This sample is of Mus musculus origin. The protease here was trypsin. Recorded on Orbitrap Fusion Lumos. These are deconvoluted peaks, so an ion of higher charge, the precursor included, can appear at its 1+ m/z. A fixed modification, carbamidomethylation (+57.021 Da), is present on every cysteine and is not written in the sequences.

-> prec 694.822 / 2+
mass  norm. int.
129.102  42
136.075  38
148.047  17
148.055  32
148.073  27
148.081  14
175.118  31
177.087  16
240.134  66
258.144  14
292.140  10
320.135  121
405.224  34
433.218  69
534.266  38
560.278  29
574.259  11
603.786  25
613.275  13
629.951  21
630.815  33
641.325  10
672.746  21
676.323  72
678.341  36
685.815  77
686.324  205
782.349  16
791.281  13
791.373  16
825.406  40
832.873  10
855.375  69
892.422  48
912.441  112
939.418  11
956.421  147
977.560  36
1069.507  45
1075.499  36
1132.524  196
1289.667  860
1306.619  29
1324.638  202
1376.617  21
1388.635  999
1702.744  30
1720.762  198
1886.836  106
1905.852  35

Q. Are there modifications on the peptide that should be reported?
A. Yes, it carries cyclisation to pyroglutamate on the N-terminus and oxidation on M9.

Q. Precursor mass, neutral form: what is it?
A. 1387.629 Da, found by subtracting 1.00728 from the m/z and multiplying the difference by 2.

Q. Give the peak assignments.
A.
- parent, 1388.635
- y7, 956.421
- b3, 320.135
- parent-H2O^2, 685.815
- y6, 855.375
- b4, 433.218
- y7-CH4SO, 892.422
- y8, 1069.507
- imm(Y), 136.075
- b5, 534.266
- a4, 405.224
- y1, 175.118
- y9^2, 603.786
- y6-CH4SO, 791.373
- y4, 613.275
- a3, 292.140

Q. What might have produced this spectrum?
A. [-17.0265]-QAHLTNQYM[+15.9949]QR
Probability: 0.99

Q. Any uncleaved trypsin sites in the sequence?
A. Zero.

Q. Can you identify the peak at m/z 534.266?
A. At m/z 534.266: b5, corresponding to the first 5 residues (QAHLT), charge 1+.

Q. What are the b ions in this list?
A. b3, b4 and b5.

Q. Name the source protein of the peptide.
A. Polyadenylate-binding protein 1 (Pabpc1, P29341), residues 375 to 385.